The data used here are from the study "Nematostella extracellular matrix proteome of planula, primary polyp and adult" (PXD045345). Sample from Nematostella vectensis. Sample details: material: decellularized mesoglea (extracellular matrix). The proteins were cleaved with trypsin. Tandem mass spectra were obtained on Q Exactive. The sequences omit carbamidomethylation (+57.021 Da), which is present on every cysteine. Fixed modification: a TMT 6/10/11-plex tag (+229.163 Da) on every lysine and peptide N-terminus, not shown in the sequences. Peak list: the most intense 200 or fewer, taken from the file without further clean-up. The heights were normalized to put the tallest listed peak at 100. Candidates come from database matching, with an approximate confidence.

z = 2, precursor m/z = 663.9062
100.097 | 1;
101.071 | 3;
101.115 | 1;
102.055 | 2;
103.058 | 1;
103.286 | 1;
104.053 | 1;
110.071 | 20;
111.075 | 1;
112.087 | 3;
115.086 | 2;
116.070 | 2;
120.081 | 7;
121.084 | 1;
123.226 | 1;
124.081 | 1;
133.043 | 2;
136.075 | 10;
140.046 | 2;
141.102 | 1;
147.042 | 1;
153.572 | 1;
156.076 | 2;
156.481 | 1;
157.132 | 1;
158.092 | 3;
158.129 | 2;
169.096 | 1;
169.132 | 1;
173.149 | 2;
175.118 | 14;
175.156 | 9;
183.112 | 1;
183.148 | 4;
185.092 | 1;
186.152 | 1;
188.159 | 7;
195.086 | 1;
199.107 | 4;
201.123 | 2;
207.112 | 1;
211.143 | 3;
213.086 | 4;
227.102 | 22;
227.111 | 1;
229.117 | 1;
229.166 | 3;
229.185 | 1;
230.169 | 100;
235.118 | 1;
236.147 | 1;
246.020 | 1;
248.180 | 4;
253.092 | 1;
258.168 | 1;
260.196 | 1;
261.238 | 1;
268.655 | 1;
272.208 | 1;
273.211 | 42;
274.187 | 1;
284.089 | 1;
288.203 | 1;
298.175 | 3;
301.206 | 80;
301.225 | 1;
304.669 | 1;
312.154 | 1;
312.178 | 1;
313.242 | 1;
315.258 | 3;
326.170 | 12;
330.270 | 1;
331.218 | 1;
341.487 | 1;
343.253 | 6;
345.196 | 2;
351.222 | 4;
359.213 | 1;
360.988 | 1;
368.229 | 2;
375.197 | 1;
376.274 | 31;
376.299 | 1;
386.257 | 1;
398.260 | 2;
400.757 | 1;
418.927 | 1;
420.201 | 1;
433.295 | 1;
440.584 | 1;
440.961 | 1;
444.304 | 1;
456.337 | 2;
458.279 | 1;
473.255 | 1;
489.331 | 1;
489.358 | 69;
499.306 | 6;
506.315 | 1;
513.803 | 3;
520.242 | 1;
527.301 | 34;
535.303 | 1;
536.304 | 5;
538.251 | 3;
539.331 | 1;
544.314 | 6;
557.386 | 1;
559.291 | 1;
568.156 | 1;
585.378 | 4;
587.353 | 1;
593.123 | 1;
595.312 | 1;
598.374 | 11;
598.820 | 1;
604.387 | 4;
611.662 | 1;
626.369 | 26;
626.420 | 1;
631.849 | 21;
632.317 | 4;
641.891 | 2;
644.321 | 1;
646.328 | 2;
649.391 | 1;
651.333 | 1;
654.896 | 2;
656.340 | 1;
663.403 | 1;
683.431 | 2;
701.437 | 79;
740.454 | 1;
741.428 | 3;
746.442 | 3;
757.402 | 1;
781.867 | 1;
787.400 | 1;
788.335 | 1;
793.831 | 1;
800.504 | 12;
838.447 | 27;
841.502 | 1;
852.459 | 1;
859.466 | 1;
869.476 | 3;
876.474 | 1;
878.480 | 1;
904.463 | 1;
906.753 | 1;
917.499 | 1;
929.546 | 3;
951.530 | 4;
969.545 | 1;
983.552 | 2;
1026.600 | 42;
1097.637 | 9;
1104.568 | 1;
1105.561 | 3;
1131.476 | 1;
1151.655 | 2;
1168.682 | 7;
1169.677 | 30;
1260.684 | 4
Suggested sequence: APEVPDIK [0.99]
Modified residues: only the fixed ones
Formula: C55[13C]8H105N11[15N]2O17
Calculated mass: 1325.7960 Da
Matched intensity: 67%
Bond coverage: 7 of 7
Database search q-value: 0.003
Protein: Small ribosomal subunit protein uS7 domain-containing protein (NEMVEDRAFT_v1g160743, A7RMZ3)
Location: 16-23
Measured neutral mass: 1325.798 Da
Annotation: 102.06 [Imm-E], 103.06 [Imm-E 13C], 185.09 [internal PD-28], 199.11 [internal PE-28], 201.12 [internal EV-28], 213.09 [internal PD], 227.10 [internal PE], 229.12 [internal EV], 230.17 [tag ion], 273.21 [a1], 301.21 [b1], 312.15 [internal VPD], 326.17 [internal PEV], 351.22 [y4^2], 376.27 [y1], 398.26 [b2], 400.76 [y5^2], 489.36 [y2], 499.31 [a3], 513.80 [y7^2], 527.30 [b3], 538.25 [internal PEVPD], 587.35 [y3-17], 598.37 [a4], 604.39 [y3], 626.37 [b4], 651.33 [internal PEVPDI], 654.90 [p-18^2], 683.43 [y4-18], 701.44 [y4], 800.50 [y5], 838.45 [b6], 929.55 [y6], 951.53 [b7], 1026.60 [y7]